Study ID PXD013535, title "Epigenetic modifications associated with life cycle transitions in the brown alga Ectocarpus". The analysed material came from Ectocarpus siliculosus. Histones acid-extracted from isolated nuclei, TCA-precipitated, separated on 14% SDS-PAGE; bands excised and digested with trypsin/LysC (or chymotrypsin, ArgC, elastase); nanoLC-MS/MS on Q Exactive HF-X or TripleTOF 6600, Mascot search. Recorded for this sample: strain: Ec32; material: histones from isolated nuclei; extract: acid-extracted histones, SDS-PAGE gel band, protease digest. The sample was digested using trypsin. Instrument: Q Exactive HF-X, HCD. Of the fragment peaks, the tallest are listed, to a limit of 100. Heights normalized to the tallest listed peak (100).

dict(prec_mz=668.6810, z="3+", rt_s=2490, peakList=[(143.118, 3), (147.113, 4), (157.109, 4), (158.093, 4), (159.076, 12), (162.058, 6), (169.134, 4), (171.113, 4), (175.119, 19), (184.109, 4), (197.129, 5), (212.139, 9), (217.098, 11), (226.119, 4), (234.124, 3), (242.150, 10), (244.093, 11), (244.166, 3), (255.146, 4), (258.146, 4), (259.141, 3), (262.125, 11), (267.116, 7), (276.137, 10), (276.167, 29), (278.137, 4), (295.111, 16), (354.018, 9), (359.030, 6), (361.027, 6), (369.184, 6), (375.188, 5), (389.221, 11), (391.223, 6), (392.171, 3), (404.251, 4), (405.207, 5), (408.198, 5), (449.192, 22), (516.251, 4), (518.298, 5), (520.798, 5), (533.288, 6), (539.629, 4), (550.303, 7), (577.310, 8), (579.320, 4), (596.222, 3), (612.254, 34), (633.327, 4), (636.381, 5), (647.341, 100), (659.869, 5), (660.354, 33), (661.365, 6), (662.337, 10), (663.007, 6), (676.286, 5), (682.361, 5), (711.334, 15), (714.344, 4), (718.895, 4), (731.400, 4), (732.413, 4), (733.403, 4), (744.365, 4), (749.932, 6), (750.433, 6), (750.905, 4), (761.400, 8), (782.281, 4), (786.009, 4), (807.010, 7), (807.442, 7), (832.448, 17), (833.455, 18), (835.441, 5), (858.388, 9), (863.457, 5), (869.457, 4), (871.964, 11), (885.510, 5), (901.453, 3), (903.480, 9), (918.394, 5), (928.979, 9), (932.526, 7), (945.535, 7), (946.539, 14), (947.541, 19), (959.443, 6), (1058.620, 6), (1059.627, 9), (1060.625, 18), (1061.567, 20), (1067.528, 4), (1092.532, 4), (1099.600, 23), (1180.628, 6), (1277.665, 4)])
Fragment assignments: 147.113 [y1 +K], 404.251 [y3 +KE], 533.288 [y4 +E], 662.337 [y5 +E], 761.400 [y6 +V], 832.448 [y7 +A], 903.480 [y8 +A], 1099.600 [y10 +PV], 550.303 [y10^2], 749.932 [y14^2], 807.442 [y15^2 +D], 871.964 [y16^2 +E], 928.979 [y17^2 +N], 258.146 [y2-18], 863.457 [y16-17^2], 234.124 [a2], 663.007 [prec-17^3], 750.433 [y14^2 M+1], 833.455 [y7 M+1]
Top candidate: FNEDGTLKPVAAVEEKEK, probability 99%
Chemical formula: C88H142N22O31
Monoisotopic mass: 2003.0211 Da
Precursor error: +0.0 ppm
Share of listed intensity explained: 18%
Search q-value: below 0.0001
Precursor neutral mass: 2003.021 Da
Likely co-fragmented peptide: RISGLIYEETR (2+), giving 175.119 [y1], 276.167 [y2], 405.207 [y3], 932.526 [b8], 1061.567 [b9], 1180.628 [y10]